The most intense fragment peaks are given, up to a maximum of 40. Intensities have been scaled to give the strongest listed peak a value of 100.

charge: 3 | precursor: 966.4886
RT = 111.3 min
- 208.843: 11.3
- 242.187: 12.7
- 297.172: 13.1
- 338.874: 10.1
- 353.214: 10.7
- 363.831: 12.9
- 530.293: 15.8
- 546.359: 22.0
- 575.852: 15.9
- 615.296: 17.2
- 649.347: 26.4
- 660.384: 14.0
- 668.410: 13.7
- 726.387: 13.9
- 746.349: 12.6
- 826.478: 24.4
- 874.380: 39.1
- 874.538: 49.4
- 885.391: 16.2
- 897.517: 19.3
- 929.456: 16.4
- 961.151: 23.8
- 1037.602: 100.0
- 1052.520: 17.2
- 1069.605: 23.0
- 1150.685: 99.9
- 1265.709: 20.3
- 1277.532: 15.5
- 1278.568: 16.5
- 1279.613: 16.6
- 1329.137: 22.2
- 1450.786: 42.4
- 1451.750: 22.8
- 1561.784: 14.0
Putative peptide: LKEEDMAM(+15.99)NAQQDNILYQTVTGLKK (moderate); LKEEDM(+15.99)AMNAQQDNILYQTVTGLKK (very weak)
The fragments leave the site open.
Peak assignments for the first candidate:
546.359  y5
874.538  y8 +QTV
1037.602  y9 +Y
1150.685  y10 +L
575.852  y10++
242.187  b2 +LK
615.296  b5 +EED
746.349  b6 +M
1277.532  b11
874.380  b15++
353.214  b3-H2O

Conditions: Sampled organism(s): Homo sapiens. The protease used was trypsin. The data were collected using HCD fragmentation.